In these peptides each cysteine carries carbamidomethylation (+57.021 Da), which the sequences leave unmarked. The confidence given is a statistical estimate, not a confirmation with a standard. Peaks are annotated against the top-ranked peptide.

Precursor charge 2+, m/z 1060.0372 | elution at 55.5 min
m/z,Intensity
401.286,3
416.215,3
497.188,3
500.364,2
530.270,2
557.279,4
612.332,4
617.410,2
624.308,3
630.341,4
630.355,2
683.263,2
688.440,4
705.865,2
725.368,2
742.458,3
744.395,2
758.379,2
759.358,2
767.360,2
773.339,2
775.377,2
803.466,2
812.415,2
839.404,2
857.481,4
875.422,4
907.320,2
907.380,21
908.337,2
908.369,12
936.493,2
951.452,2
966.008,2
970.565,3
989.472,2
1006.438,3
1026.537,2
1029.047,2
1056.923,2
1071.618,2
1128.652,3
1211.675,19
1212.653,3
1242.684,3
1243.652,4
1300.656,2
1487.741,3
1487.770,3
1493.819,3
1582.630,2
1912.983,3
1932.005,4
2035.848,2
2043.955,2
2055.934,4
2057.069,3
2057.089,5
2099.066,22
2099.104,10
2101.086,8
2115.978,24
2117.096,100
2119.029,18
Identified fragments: 401.286 -> y3, 500.364 -> y4, 742.458 -> y6, 857.481 -> y7, 970.565 -> y8, 1071.618 -> y9, 1128.652 -> y10, 1243.652 -> y11, 1932.005 -> y18, 416.215 -> b5, 630.341 -> b7, 744.395 -> b8, 875.422 -> b9, 612.332 -> b7-18
Interpretation: VSTGATLNMN[+0.9840]GTLDNQVIIR isolated at M+1 (confidence 85%)
Modifications: deamidation on N10; Calculated monoisotopic mass: 2117.0787 Da; Intensity explained: 12%; Cleavages seen: 12 of 19; Taxon: Chryseobacterium nematophagum; Neutral mass: 2118.060 Da (M+1 peak); Order taken from the database: V1-S2, T3-A5, T6-L7, N15-Q16, I18-R20

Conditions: Sample: Chryseobacterium nematophagum. Proteins were cut into peptides with trypsin. Mass spectrometer used: timsTOF HT.